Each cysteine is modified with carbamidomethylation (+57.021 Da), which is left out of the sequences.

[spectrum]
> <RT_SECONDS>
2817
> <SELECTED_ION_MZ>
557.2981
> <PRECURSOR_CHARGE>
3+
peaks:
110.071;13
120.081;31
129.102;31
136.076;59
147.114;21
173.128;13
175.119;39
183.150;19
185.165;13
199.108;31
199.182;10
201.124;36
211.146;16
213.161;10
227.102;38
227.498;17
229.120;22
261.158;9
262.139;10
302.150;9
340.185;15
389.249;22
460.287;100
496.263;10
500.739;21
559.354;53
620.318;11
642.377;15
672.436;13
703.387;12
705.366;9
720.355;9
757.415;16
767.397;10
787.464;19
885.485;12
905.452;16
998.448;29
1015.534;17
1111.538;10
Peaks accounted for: 175.119 = y1 +R, 389.249 = y3 +TL, 460.287 = y4 +A, 559.354 = y5 +V, 672.436 = y6 +L, 787.464 = y7 +D, 720.355 = b6, 998.448 = b8 +YD, 1111.538 = b9 +L, 185.165 = LV-CO internal, 213.161 = LV internal, 120.081 = Imm-F, 136.076 = Imm-Y
First choice: FKVEESYDLVATLR - 99%
Mods: none; Molecular formula: C76H120N18O24; Calculated mass: 1668.8723 Da; Error: +0.1 ppm; Explained intensity: 47%; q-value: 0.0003; Residues whose order the peaks leave open: F1-S6, T12-L13

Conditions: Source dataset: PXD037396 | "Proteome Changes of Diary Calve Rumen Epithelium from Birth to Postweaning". Sampled organism(s): Bos taurus. The sample: strain: Holstein; material: rumen epithelium. Enzyme used for proteolysis: trypsin. The peptide ions were fragmented by HCD; the mass spectrometer was Q Exactive HF.